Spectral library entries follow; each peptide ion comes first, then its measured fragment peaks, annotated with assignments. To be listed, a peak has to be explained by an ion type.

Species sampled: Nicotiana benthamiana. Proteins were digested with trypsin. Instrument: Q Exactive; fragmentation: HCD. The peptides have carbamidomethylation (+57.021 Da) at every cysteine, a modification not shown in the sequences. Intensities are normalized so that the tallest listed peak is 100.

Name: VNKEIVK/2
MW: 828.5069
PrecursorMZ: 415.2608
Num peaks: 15
197.092 14 b2-NH3
214.119 15 b2
246.181 23 y2
359.267 18 y3
365.727 63 y6^2+
406.745 20 precursor-NH3^2+
470.296 22 y4-H2O
471.255 13 b4
485.274 20 int(NKEI)
488.309 32 y4
567.314 12 b5-NH3
584.340 34 b5
616.404 65 y5
713.419 19 y6-NH3
730.446 100 y6
Est. probability: 0.99